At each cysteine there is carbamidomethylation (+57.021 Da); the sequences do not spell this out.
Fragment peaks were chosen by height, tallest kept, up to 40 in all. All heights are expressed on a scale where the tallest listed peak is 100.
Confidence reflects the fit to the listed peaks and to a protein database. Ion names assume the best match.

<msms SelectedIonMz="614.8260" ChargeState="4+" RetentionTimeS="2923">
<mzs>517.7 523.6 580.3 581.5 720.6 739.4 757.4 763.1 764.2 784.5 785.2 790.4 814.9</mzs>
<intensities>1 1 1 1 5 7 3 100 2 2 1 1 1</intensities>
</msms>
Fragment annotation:
mz,ion
720.6,y12++
739.4,y20+++
763.1,y21+++ +A
Possible sequences:
1) AVAGSHPVAVQCQEAQLVVTVHR	0.90
Elemental formula: C105H174N34O32S
Calculated mass: 2455.2754 Da
Error: -0.2 ppm
Bonds covered: 3 of 22
From protein: Zona pellucida sperm-binding protein 3 (ZP3, P79762)
Protein positions: 47-69
Species: Gallus gallus
Order not shown by the fragments: A1-V2, G4-Q11, C12-R23

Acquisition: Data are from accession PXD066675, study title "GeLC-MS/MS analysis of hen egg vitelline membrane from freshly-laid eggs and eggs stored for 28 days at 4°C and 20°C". Organism of origin: Gallus gallus. Experimental condition: strain: Lohmann Tradition laying hens; material: egg vitelline membrane; time: 28 days storage; treatment: storage at 4 °C. Digestion was done with trypsin. Acquisition instrument: LTQ Orbitrap Velos. Fragment tolerance: 0.5 m/z.